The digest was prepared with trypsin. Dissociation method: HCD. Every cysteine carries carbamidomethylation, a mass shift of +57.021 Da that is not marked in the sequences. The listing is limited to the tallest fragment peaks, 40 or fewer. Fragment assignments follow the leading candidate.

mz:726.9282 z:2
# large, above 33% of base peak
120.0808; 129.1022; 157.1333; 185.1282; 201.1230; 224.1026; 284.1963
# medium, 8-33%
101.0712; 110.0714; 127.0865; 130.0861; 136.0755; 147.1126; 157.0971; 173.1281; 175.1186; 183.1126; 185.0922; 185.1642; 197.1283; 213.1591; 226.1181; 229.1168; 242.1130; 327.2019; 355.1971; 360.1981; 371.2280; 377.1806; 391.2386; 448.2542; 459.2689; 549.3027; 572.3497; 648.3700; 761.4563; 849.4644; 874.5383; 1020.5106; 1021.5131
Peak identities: 147.11 [y1]; 448.25 [y4]; 549.30 [y5]; 648.37 [y6]; 761.46 [y7]; 874.54 [y8]; 129.10 [y1-H2O]; 130.09 [y1-NH3]; 197.13 [a2]; 224.10 [internal PSG-H2O]; 242.11 [internal PSG]; 284.20 [internal GLL]; 355.20 [internal LPSG]; 371.23 [internal SGLL]; 101.07 [Q immonium]; 120.08 [F immonium]
ID: [-17.0265]-QLPSGLLLVTGPFK
How sure: 0.99
Lower-ranked matches: -
Chemical formula: C70H113N15O18; Theoretical neutral mass: 1451.8388 Da; Bond coverage: 6 of 13; Measured neutral mass: 1451.842 Da; Residues whose order the peaks leave open: Q1-L6, G11-F13